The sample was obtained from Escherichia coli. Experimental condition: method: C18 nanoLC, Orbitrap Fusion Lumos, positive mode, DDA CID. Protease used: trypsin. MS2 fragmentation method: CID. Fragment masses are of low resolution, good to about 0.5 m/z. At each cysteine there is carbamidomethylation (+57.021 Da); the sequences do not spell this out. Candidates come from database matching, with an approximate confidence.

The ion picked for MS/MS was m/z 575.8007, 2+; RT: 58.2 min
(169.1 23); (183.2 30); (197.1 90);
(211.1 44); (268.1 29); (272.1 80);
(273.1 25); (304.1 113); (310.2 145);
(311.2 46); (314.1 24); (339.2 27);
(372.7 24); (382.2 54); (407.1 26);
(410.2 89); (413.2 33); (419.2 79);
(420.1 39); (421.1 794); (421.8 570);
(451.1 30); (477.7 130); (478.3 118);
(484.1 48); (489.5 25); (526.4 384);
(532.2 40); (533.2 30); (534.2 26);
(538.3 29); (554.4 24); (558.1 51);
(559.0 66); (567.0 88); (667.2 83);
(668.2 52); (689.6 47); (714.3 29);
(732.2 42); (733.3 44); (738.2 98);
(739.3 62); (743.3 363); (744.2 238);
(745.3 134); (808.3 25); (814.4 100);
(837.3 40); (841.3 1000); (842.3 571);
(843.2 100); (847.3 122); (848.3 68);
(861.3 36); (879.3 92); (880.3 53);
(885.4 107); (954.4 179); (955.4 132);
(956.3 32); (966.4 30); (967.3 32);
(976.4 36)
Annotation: 272.1 = y2+ | 419.2 = y3+ | 532.2 = y4+ | 808.3 = y6+ | 879.3 = b8+ | 976.4 = b9+ | 714.3 = b7-H2O+ | 478.3 = a5+ | 567.0 = precursor-H2O++ | 880.3 = b8+ isotope
Best hit: TAAVM[Dioxidation]LLM[Oxidation]PR (very weak)
Precursor neutral mass: 1149.587 Da